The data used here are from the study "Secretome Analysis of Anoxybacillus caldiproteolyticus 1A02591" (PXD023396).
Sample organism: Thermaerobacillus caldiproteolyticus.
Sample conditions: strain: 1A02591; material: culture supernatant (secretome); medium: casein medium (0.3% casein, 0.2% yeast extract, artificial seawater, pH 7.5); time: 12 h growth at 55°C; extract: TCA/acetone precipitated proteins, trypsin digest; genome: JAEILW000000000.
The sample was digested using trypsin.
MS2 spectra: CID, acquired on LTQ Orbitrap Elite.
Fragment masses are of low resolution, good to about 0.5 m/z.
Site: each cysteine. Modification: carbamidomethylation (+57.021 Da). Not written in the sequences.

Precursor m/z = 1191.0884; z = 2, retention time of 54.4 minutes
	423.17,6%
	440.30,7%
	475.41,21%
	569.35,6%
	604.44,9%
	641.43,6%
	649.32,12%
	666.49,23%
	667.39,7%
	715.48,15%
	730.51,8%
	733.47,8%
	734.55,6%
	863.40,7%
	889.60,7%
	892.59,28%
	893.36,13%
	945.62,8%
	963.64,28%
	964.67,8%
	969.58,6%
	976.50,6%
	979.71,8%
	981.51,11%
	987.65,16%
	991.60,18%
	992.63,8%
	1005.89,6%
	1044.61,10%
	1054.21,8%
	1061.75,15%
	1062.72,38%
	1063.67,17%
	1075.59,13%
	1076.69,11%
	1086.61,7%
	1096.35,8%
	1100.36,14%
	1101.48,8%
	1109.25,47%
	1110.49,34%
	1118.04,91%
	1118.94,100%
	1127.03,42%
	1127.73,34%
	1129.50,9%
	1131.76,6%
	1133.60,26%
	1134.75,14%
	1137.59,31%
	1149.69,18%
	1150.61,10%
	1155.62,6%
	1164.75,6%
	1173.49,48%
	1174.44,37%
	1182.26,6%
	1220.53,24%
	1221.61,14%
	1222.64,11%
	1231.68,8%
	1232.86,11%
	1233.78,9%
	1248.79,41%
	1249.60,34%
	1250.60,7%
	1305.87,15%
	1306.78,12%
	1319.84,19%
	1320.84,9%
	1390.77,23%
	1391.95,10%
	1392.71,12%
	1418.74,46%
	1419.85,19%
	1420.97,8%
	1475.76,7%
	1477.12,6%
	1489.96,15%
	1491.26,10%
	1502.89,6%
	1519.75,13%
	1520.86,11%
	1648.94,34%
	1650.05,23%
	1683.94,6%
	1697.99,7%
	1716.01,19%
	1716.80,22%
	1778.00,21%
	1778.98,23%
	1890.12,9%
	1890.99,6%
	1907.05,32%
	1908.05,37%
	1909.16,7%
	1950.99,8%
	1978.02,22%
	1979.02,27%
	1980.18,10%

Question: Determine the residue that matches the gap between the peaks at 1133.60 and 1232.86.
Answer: The separation is 99.26, consistent with valine (V) at residue mass 99.07.

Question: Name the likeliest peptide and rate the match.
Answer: CVYSRPEVASVGLTEEEAKEK, 99%

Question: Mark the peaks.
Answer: 475.41 y(4), 604.44 y(5), 666.49 b(5), 667.39 b(5) 13C, 715.48 y(6)-H2O, 733.47 y(6), 889.60 b(16)^2, 892.59 b(7), 945.62 y(8)-H2O, 963.64 y(8), 964.67 y(8) 13C, 991.60 b(8), 992.63 b(8) 13C, 1044.61 b(9)-H2O, 1061.75 y(19)^2, 1062.72 b(9), 1063.67 b(9) 13C, 1076.69 y(9), 1131.76 b(10)-H2O, 1133.60 y(10), 1134.75 y(10) 13C, 1149.69 b(10), 1150.61 b(10) 13C, 1182.26 precursor-H2O^2, 1231.68 b(11)-NH3, 1232.86 y(11), 1233.78 y(11) 13C, 1248.79 b(11), 1249.60 b(11) 13C, 1305.87 b(12), 1306.78 b(12) 13C, 1319.84 y(12), 1320.84 y(12) 13C, 1390.77 y(13), 1391.95 y(13) 13C, 1418.74 b(13), 1419.85 b(13) 13C, 1489.96 y(14), 1502.89 b(14)-NH3, 1648.94 b(15), 1650.05 b(15) 13C, 1697.99 y(16)-H2O, 1716.01 y(16), 1778.00 b(16), 1778.98 b(16) 13C, 1907.05 b(17), 1908.05 b(17) 13C, 1978.02 b(18), 1979.02 b(18) 13C

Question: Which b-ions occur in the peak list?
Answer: b5, b7, b8, b9, b10, b11, b12, b13, b15, b16, b17 and b18.